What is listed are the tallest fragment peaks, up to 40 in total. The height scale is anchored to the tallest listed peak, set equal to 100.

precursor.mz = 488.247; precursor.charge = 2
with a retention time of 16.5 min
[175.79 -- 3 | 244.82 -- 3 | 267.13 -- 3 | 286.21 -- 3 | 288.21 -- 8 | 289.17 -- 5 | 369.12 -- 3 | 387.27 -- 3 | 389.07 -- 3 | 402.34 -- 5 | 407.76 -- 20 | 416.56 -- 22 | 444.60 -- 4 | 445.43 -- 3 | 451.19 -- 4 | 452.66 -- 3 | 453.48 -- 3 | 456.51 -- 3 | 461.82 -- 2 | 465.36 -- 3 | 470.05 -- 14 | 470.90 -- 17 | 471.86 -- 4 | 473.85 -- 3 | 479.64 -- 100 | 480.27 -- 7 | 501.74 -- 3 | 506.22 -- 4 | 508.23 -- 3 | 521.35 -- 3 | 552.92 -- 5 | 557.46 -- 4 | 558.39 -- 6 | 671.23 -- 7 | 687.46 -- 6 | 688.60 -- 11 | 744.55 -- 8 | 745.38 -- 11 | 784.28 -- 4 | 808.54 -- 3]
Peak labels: 288.21 y2, 387.27 y3, 558.39 y5, 687.46 y6, 744.55 y7, 416.56 y8^2, 289.17 b4, 671.23 b8-NH3, 479.64 precursor-H2O^2
Leading candidate: SGSGEGNVLR [very high]
Modified residues: none
Molecular formula: C38H66N14O16
Calculated monoisotopic mass: 974.4781 Da
Share of listed intensity explained: 50%
Backbone bonds with an ion: 6 of 9
Measured neutral mass: 974.479 Da

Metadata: The sample was obtained from Verticillium longisporum. The sample: strain: Vl43; material: culture supernatant (exoproteome); medium: simulated xylem medium; time: 4 days in test medium after 4 days pre-culture. Enzymatic digestion was performed using trypsin. These are CID spectra acquired on LTQ Orbitrap Velos. Fragment tolerance: 0.5 m/z.